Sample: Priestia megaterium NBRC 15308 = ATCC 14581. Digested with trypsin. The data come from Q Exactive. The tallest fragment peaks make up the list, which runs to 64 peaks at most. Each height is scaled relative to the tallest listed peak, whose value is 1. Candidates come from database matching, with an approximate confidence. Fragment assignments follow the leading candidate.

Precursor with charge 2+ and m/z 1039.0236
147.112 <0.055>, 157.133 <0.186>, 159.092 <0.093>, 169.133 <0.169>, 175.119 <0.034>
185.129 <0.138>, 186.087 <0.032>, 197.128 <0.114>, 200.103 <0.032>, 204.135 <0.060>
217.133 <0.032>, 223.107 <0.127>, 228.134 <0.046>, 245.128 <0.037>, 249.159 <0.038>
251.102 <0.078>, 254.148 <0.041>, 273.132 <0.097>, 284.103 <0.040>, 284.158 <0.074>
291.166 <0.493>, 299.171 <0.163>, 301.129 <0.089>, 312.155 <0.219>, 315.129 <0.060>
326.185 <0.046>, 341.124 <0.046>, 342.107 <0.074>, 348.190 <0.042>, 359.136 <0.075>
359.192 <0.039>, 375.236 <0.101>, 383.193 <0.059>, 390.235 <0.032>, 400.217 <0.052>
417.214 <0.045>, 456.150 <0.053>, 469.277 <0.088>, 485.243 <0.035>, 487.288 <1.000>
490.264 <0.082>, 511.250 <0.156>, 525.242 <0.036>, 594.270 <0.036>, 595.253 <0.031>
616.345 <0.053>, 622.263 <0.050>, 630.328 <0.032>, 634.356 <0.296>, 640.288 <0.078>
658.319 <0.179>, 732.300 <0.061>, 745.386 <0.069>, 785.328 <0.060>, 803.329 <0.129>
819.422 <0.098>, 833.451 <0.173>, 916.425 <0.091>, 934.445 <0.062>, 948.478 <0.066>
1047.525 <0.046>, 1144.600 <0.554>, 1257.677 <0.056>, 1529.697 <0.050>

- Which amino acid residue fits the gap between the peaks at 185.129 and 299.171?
  A gap of 114.042 fits asparagine (N), residue mass 114.043.

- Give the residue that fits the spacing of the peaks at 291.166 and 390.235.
  Delta = 99.069; match: valine (V) (residue mass 99.068).

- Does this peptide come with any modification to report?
  None.

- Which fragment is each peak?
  [(147.11, "y1 +K"), (204.14, "y2 +G"), (291.17, "y3 +S"), (390.24, "y4 +V"), (487.29, "y5 +P"), (634.36, "y6 +F"), (833.45, "y8 +AQ"), (948.48, "y9 +D"), (1144.60, "y11 +PV"), (1257.68, "y12 +L"), (185.13, "b2 +AL"), (299.17, "b3 +N"), (469.28, "y5-H2O"), (616.35, "y6-H2O"), (745.39, "y7-NH3"), (525.24, "b5-NH3"), (803.33, "b7-NH3"), (916.43, "b8-NH3"), (157.13, "a2"), (169.13, "int. PV-CO"), (197.13, "int. PV"), (200.10, "int. AQ"), (217.13, "int. FP-CO"), (228.13, "int. LN"), (245.13, "int. FP"), (273.13, "int. NW-CO"), (284.16, "int. PVS"), (301.13, "int. NW"), (312.16, "int. PVD"), (315.13, "int. DAQ"), (359.14, "int. WGD"), (383.19, "int. PVDA"), (511.25, "int. PVDAQ"), (658.32, "int. PVDAQF"), (159.09, "Imm-W")]

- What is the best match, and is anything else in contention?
  ALNWGDYLPVDAQFPVSGK
Est. probability: 99%
Other contenders: -

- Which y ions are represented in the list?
  y1, y2, y3, y4, y5, y6, y8, y9, y11 and y12.

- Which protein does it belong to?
  Methyltransferase small domain protein (BG04_3733, A0A0B6ASQ2), residues 79 to 97.

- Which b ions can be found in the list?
  b2 and b3.